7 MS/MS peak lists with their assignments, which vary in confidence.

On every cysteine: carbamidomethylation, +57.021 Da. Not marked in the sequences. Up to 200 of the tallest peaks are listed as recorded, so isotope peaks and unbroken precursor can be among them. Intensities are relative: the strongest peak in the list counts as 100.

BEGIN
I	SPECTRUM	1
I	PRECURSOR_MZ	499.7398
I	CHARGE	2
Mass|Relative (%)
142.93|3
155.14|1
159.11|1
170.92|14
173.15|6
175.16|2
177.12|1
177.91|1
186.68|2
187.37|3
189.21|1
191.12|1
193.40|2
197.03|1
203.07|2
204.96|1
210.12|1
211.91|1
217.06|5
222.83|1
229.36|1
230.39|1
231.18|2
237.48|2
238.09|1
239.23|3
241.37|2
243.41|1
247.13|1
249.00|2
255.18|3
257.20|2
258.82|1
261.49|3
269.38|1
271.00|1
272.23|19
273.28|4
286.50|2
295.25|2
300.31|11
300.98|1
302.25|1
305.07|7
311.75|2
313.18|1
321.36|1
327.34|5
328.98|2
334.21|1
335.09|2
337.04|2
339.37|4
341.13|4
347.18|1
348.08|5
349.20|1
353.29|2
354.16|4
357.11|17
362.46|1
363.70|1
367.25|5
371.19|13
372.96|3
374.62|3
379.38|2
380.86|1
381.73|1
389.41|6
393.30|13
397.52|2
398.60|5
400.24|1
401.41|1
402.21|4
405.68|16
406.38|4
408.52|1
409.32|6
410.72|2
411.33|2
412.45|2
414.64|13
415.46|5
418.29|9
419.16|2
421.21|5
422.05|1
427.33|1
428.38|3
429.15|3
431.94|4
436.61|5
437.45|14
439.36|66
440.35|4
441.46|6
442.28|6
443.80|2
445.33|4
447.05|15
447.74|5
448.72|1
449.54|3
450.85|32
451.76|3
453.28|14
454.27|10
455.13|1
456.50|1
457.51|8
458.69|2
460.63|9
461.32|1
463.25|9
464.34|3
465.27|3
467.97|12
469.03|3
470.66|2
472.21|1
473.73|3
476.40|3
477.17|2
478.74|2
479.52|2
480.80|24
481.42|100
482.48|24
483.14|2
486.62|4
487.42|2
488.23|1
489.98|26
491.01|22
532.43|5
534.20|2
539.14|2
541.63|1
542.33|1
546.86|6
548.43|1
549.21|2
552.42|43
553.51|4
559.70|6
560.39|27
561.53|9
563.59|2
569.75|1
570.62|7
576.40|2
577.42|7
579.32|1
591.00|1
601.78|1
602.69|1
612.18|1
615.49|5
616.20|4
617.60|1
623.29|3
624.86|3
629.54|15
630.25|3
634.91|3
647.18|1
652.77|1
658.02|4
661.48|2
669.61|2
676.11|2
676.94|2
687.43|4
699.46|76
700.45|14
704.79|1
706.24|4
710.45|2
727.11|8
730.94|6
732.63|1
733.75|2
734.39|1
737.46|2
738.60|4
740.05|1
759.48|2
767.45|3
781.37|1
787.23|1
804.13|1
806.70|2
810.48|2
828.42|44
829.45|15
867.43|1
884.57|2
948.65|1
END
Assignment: GIEFLS[Phospho]PR
Match confidence: 0.98
Precursor mass error: +1.7 ppm
Backbone bonds with an ion: 4 of 7
From protein: Myosin-binding protein 1 (MYOB1, F4HXQ7)
Explained peaks:
439.36 y3 +S[Phospho]PR
552.42 y4 +L
699.46 y5 +F
828.42 y6 +E
300.31 b3 +GIE
447.05 b4 +F
560.39 b5 +L
629.54 b6-H3PO4
272.23 y2 or a3
450.85 parent-H3PO4²⁺
440.35 y3 13C
553.51 y4 13C
561.53 b5 13C
700.45 y5 13C
829.45 y6 13C

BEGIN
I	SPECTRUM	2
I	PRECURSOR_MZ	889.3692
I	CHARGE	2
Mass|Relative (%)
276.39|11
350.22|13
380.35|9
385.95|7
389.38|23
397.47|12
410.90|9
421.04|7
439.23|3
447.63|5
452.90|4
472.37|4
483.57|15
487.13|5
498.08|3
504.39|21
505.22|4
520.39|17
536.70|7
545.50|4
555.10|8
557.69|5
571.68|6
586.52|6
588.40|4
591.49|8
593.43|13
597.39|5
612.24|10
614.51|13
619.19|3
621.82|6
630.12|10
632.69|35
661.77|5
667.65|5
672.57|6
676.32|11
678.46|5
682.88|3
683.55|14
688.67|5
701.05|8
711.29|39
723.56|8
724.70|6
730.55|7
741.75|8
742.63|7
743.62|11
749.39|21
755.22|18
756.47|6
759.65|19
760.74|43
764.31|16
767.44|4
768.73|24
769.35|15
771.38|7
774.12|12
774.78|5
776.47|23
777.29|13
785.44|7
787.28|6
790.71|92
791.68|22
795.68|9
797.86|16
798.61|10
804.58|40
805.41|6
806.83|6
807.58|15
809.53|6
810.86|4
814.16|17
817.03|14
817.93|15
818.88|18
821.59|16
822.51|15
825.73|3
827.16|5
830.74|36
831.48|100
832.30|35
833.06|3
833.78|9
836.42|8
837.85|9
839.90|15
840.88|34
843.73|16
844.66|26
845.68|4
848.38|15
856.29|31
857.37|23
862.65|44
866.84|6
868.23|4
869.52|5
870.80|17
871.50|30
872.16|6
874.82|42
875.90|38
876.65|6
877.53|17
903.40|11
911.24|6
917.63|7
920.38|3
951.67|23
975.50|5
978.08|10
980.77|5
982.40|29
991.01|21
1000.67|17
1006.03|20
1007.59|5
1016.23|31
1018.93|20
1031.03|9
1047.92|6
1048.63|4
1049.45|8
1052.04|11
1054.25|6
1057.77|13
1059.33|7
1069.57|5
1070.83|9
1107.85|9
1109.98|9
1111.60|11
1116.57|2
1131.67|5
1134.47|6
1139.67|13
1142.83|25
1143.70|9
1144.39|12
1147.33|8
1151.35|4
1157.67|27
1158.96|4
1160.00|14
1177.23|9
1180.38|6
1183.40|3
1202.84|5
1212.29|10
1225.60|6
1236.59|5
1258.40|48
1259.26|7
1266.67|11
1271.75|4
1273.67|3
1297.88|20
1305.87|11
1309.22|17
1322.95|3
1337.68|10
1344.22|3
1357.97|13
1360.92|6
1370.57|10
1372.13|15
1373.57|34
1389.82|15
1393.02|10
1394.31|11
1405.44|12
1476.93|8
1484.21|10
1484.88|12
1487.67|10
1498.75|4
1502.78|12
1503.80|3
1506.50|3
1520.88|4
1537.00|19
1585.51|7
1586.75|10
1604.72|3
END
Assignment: GLAYDTS[Phospho]DDQQDITR
Match confidence: 0.85
Could also be: GLAYDT[Phospho]SDDQQDITR, probability 0.10
Precursor mass error: +2.0 ppm
Backbone bonds with an ion: 11 of 14
From protein: Ribulose bisphosphate carboxylase/oxygenase activase, chloroplastic (RCA, P10896)
Explained peaks for the leading candidate:
276.39 y2 +TR
389.38 y3 +I
504.39 y4 +D
632.69 y5 +Q
760.74 y6 +Q
1157.67 y9 +S[Phospho]DD
1258.40 y10 +T
630.12 y10²⁺
1373.57 y11 +D
1537.00 y12 +Y
804.58 y13²⁺ +A
520.39 b5
903.40 b8 +TS[Phospho]D
1389.82 b12
1502.78 b13 +I
743.62 y6-NH3
1048.63 b10-H3PO4
1484.88 b13-H2O
1586.75 b14-NH3
840.88 parent-H3PO4²⁺
505.22 y4 13C
1259.26 y10 13C
1503.80 b13 13C

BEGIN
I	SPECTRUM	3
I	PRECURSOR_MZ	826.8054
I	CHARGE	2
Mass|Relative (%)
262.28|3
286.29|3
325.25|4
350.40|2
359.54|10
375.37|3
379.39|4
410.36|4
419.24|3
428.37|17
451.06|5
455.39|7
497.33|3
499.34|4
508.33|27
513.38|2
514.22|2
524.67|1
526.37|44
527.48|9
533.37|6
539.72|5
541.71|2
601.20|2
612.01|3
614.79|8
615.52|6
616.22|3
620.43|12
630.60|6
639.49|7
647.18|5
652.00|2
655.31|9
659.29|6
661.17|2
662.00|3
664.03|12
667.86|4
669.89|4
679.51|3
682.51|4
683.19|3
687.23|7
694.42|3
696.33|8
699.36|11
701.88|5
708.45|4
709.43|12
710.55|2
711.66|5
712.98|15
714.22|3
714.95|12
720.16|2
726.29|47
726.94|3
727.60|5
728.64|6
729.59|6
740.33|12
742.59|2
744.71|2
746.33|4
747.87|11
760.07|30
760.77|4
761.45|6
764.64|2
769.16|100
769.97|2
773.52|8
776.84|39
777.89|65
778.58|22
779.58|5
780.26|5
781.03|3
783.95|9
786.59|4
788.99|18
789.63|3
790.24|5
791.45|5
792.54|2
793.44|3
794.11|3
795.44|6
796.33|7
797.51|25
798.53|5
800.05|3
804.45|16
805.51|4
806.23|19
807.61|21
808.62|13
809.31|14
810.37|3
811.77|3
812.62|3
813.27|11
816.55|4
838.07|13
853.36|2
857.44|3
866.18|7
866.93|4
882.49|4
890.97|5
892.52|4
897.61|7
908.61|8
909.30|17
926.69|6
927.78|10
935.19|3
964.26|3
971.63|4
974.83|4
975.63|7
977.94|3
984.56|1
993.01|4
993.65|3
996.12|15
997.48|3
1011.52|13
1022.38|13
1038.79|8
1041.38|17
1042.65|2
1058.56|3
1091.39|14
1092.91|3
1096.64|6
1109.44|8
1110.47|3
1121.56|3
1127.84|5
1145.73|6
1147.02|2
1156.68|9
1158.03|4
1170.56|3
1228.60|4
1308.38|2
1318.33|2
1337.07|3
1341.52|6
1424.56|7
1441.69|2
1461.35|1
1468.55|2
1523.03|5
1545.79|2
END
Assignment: EVS[Phospho]TDDEASLS[Phospho]PSR
Match confidence: 0.50
Could also be: EVST[Phospho]DDEASLS[Phospho]PSR, probability 0.40
From protein: TORTIFOLIA1-like protein 4 (TOR1L4, Q93ZH1)
Explained peaks for the leading candidate:
262.28 y2 +SR
526.37 y4 +S[Phospho]P
726.29 y6 +SL
797.51 y7 +A
1041.38 y9 +DE
1156.68 y10 +D
1424.56 y12 +S[Phospho]T
712.98 y12²⁺
497.33 b4
428.37 y4-H3PO4
508.33 y4-H2O
1058.56 y10-H3PO4
620.43 y11-H2O²⁺
664.03 y12-H3PO4²⁺
514.22 b5-H3PO4
909.30 b8-H2O
1109.44 b10-H2O
699.36 y7-H3PO4 or a6
709.43 y6-NH3 or b6-H2O
777.89 parent-H3PO4²⁺
527.48 y4 13C
798.53 y7 13C
1110.47 b10-H2O 13C

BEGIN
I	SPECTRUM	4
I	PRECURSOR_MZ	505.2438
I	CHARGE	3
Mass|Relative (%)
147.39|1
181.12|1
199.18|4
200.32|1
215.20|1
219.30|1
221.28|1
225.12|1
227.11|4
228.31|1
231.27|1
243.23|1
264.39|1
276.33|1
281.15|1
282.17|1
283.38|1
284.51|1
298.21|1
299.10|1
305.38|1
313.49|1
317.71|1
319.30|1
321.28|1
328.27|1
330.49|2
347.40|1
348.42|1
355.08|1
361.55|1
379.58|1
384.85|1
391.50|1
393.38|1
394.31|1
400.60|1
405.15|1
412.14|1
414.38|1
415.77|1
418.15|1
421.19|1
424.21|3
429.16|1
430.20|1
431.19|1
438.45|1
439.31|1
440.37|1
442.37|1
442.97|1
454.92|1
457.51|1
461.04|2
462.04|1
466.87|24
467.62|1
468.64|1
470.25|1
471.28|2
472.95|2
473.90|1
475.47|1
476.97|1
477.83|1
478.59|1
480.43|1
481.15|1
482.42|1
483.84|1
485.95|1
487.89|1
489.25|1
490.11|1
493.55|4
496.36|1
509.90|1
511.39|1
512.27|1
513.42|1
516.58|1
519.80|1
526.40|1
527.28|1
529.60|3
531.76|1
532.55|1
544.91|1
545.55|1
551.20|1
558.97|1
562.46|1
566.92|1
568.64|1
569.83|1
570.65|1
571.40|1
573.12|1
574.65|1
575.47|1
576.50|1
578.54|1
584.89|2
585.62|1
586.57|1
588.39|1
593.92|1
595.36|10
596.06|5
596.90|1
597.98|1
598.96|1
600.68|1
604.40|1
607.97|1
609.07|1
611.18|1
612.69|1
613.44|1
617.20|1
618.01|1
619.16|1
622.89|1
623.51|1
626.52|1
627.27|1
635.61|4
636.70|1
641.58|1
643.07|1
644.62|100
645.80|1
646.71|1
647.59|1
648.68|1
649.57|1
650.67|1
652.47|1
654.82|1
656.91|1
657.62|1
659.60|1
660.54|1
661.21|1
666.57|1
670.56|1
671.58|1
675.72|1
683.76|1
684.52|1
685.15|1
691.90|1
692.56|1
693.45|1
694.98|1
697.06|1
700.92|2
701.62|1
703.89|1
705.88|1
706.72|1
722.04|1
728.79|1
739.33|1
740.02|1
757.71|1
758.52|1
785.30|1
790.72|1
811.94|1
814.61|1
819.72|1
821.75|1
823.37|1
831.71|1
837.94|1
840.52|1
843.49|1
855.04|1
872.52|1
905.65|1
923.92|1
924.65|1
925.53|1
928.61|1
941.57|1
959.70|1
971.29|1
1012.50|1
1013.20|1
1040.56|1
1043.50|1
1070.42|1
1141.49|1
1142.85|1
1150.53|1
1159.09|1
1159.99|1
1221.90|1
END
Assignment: unidentified

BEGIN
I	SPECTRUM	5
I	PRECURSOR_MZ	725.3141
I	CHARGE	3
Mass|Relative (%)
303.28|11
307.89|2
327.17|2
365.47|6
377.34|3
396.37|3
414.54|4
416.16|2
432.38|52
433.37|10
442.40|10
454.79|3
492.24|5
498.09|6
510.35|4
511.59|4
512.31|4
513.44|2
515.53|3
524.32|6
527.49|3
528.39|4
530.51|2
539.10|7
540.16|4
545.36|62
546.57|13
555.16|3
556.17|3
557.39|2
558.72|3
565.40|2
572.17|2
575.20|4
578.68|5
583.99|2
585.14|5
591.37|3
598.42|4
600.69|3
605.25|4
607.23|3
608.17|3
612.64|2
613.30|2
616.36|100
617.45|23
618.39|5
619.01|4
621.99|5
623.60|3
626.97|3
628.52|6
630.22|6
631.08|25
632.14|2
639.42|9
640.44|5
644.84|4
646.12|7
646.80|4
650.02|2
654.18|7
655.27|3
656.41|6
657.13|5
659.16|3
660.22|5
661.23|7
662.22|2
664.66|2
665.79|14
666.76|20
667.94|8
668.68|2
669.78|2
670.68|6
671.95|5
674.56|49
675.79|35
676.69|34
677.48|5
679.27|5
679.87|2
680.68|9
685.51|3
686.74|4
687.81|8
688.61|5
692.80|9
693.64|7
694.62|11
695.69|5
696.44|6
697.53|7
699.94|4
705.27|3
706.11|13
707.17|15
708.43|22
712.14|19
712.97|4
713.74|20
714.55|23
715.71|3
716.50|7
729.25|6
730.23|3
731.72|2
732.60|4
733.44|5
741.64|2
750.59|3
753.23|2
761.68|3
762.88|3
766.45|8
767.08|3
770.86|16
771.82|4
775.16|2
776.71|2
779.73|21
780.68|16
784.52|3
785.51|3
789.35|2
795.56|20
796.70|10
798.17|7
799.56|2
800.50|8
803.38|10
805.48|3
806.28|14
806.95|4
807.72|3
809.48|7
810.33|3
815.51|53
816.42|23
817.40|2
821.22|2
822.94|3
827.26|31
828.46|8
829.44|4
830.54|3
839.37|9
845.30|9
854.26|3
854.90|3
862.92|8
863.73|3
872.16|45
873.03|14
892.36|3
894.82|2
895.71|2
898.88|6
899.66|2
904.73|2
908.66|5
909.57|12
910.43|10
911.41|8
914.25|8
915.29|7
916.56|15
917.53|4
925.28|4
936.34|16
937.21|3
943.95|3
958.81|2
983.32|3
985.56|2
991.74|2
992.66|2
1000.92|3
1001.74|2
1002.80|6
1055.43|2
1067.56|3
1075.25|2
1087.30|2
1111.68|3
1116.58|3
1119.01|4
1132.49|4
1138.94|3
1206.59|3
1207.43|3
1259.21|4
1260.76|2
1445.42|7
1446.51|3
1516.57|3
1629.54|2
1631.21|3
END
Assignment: SDS[Phospho]QSELSSGNSDALAIEQR
Match confidence: 0.60
Could also be: S[Phospho]DSQSELSSGNSDALAIEQR, probability 0.25; SDSQS[Phospho]ELSSGNSDALAIEQR, probability 0.10
From protein: Brefeldin A-inhibited guanine nucleotide-exchange protein 3 (BIG3, Q9LPC5)
Explained peaks for the leading candidate:
303.28 y2 +QR
432.38 y3 +E
545.36 y4 +I
616.36 y5 +A
800.50 y7 +AL
1116.58 y10 +NSD
631.08 y12²⁺ +SG
674.56 y13²⁺ +S
795.56 y15²⁺ +EL
839.37 y16²⁺ +S
498.09 b4
585.14 b5 +S
827.26 b7 +EL
914.25 b8 +S
687.81 b13²⁺
779.73 b15²⁺ +AL
815.51 b16²⁺ +A
872.16 b17²⁺ +I
936.34 b18²⁺ +E
770.86 b15-H2O²⁺
806.28 b16-H2O²⁺
862.92 b17-H2O²⁺
692.80 parent-H3PO4³⁺
433.37 y3 13C
617.45 y5 13C
828.46 b7 13C

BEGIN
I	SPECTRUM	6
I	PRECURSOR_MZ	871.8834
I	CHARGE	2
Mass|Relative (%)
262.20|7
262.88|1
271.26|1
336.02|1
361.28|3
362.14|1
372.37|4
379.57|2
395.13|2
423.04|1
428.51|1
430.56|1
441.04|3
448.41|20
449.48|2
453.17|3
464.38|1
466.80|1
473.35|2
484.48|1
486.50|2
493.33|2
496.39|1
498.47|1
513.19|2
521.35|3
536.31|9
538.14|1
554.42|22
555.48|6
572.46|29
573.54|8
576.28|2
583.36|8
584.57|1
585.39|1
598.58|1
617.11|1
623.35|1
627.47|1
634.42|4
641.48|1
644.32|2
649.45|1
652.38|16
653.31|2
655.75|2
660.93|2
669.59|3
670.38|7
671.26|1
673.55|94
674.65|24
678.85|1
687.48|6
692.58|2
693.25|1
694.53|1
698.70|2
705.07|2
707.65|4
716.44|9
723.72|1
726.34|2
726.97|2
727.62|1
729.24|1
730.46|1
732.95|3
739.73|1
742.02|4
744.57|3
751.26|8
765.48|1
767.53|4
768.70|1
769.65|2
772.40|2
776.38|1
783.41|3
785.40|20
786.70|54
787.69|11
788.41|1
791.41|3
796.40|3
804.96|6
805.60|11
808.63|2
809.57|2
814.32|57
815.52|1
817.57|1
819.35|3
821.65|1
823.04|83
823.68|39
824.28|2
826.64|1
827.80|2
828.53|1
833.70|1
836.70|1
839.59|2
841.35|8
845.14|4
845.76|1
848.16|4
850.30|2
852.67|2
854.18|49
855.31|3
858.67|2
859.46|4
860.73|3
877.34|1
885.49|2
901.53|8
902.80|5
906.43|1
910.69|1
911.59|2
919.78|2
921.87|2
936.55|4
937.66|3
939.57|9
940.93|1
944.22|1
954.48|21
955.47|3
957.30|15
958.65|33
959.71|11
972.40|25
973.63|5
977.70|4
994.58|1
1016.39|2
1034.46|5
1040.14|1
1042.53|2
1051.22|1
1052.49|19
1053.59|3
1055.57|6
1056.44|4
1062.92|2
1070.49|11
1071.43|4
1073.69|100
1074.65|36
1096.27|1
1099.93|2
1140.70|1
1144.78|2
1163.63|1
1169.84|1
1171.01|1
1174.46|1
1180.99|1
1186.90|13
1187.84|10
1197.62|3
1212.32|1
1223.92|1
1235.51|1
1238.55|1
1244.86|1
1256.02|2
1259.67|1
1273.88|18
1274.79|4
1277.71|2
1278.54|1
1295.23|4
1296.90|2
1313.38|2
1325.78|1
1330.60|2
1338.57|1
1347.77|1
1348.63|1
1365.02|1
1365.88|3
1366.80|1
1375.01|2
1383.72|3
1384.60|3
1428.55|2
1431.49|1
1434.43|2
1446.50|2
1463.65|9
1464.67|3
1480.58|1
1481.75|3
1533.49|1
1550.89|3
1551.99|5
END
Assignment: SGS[Phospho]GTSLN[Deamidated]GDLPQSVSR
Match confidence: 0.50
Could also be: S[Phospho]GSGTSLN[Deamidated]GDLPQSVSR, probability 0.35; SGSGT[Phospho]SLN[Deamidated]GDLPQSVSR, probability 0.10
From protein: Protein transport protein SEC16A homolog (MAG5, Q9FGK9)
Explained peaks for the leading candidate:
262.20 y2 +SR
361.28 y3 +V
448.41 y4 +S
673.55 y6 +PQ
786.70 y7 +L
901.53 y8 +D
958.65 y9 +G
1073.69 y10 +N[Deamidated]
1186.90 y11 +L
1273.88 y12 +S
716.44 y14²⁺ +GT
670.38 b7
785.40 b8 +N[Deamidated]
1070.49 b11 +GDL
1481.75 b15
1055.57 y10-H2O
751.26 y15-H3PO4²⁺
271.26 b4-H3PO4
372.37 b5-H3PO4
572.46 b7-H3PO4
652.38 b7-H2O
687.48 b8-H3PO4
744.57 b9-H3PO4
859.46 b10-H3PO4
939.57 b10-H2O
1052.49 b11-H2O
1197.62 b13-H3PO4
1383.72 b15-H3PO4
1463.65 b15-H2O
823.04 parent-H3PO4²⁺
362.14 y3 13C
449.48 y4 13C
573.54 b7-H3PO4 13C
653.31 b7-H2O 13C
671.26 b7 13C
674.65 y6 13C
787.69 y7 13C
959.71 y9 13C
1056.44 y10-H2O 13C
1071.43 b11 13C
1074.65 y10 13C
1187.84 y11 13C
1274.79 y12 13C
1384.60 b15-H3PO4 13C

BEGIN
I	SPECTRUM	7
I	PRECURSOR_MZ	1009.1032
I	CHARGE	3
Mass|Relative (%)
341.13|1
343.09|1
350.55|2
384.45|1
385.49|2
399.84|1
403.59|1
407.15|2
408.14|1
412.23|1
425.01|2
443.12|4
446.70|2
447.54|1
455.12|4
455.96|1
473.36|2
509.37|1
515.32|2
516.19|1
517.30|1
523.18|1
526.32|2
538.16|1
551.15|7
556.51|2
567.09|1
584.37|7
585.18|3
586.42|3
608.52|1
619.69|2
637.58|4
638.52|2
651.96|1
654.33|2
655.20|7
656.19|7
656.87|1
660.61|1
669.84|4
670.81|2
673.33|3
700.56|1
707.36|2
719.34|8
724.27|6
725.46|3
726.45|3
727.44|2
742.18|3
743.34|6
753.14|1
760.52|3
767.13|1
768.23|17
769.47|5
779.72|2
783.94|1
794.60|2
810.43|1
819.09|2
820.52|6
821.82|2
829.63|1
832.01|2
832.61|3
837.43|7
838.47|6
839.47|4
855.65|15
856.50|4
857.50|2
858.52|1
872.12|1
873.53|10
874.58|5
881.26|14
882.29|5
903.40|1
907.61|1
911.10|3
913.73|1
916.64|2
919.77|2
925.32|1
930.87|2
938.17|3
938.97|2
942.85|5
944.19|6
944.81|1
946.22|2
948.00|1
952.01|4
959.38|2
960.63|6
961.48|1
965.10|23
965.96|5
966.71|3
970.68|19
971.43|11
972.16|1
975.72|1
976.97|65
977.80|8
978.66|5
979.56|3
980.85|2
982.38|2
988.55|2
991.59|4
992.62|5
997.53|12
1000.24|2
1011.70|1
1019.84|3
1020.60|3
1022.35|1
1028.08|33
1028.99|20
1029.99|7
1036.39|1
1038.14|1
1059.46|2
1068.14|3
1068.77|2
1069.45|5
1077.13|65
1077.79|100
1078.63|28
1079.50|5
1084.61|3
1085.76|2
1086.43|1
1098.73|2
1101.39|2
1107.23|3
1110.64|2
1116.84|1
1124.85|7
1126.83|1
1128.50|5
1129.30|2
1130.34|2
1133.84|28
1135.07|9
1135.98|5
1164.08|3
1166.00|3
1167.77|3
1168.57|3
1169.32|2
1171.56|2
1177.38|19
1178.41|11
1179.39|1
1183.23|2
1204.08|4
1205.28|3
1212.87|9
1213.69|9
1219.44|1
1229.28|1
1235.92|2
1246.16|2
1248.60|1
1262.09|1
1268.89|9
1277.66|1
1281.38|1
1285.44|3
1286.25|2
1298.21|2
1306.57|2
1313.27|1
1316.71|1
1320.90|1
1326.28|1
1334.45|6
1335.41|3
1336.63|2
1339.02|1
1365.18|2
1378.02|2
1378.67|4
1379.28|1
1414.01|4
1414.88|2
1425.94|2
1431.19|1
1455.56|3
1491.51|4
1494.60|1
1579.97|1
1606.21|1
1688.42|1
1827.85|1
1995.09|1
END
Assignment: EASANEASLPQS[Phospho]PEPVSASEANPS[Phospho]PSRR
Match confidence: 0.35
Could also be: EASANEASLPQS[Phospho]PEPVS[Phospho]ASEANPSPSRR, probability 0.35; EASANEASLPQS[Phospho]PEPVSASEANPSPS[Phospho]RR, probability 0.10; EASANEASLPQS[Phospho]PEPVSAS[Phospho]EANPSPSRR, probability 0.10
From protein: Protease Do-like 9 (DEGP9, Q9FL12)
Explained peaks for the leading candidate:
768.23 y14²⁺
881.26 y16²⁺ +PE
1077.13 y19²⁺ +PQS[Phospho]
1133.84 y20²⁺ +L
1177.38 y21²⁺ +S
1212.87 y22²⁺ +A
673.33 b7
873.53 b9 +SL
970.68 b10 +P
1491.51 b14
832.01 y16-H3PO4²⁺
1084.61 y20-H3PO4²⁺
1268.89 y23-NH3²⁺
743.34 b8-NH3
719.34 y13²⁺ or y14-H3PO4²⁺
1028.08 y19-H3PO4²⁺ or y18²⁺

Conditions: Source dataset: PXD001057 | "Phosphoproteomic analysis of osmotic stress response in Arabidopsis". Derived from Arabidopsis thaliana. The study identifies Arabidopsis proteins whose phosphorylation changes quickly after hyperosmotic stress (5 min of 0.3 M mannitol). Discovery runs used reciprocal 15N metabolic labeling, each run mixing a treated and a control sample. SCX fractions of the soluble fraction were TiO2-enriched and analysed on an LTQ Orbitrap; targeted SRM validation was done separately. The measurements were made on LTQ Orbitrap. MS2 resolution: low (0.5 m/z tolerance).